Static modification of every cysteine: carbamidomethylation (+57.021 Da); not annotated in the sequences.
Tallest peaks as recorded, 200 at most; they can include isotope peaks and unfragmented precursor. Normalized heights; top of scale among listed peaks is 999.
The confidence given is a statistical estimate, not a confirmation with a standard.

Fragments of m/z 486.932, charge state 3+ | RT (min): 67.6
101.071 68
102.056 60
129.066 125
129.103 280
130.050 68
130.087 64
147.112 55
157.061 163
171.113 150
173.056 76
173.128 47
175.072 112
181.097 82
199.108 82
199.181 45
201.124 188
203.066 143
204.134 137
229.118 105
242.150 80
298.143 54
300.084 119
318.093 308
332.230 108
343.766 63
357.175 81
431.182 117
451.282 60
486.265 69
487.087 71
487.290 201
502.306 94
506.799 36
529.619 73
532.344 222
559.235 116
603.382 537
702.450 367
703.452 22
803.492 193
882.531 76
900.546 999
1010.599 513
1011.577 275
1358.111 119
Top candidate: N[Deamidated]SDIQPTVASLKGK (prob. 0.98)
Modifications: deamidation on N1; Chemical formula: C62H107N17O23; Calculated monoisotopic mass: 1457.7726 Da; Intensity explained: 79%; Neutral mass: 1457.774 Da
Fragment assignments:
- 900.546: y9
- 603.382: y6
- 1010.599: y10-H2O
- 702.450: y7
- 318.093: b3
- 129.103: y1-H2O
- 1011.577: y10-NH3
- 532.344: y5
- 803.492: y8
- 201.124: internal TV
- 171.113: internal VA
- 203.066: b2
- 204.134: y2
- 300.084: b3-H2O
- 431.182: b4
- 559.235: b5
- 175.072: a2
- 332.230: y3
- 229.118: internal DI
- 181.097: internal PT-H2O
- 199.108: internal PT
- 357.175: internal DIQ
- 242.150: internal IQ
- 101.071: imm. Q
- 130.087: y1-NH3
- 147.112: y1
- 173.128: internal TV-CO
- 703.452: y7 13C

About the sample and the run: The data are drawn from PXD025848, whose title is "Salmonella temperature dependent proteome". The biological material was derived from Salmonella enterica subsp. enterica serovar Typhimurium str. 14028S. Recorded for this sample: strain: 14028s (NCTC 12023); genotype: wild type; material: whole cell lysate; treatment: growth temperature 20 °C; medium: LB medium. enzyme=trypsin. Instrument for these spectra: Q Exactive.